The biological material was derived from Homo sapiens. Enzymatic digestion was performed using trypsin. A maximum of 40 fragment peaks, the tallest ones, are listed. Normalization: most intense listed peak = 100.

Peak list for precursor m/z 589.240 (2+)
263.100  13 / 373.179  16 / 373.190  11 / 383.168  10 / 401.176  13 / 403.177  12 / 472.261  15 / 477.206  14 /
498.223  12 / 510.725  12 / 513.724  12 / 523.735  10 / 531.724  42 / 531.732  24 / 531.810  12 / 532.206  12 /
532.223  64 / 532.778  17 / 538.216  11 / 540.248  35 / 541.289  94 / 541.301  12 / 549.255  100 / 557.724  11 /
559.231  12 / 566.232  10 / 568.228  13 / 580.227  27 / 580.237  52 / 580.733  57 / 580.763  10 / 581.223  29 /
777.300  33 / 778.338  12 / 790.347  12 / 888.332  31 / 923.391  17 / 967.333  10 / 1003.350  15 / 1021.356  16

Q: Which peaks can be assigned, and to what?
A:
777.300  y5
531.724  y7^2 +RE
401.176  b3 +DRE
498.223  b4 +P
888.332  b6 +Y(ph)F
1003.350  b7 +D
383.168  b3-H2O
373.179  a3
540.248  precursor-H3PO4^2
580.237  precursor-H2O^2
580.733  precursor-NH3^2

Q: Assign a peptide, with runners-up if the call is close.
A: DREPY(ph)FDR
Confidence: 0.98
Not ruled out: none

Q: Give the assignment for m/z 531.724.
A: The ion y7^2 accounts for m/z 531.724: the last 7 residues (REPYFDR), charge 2+.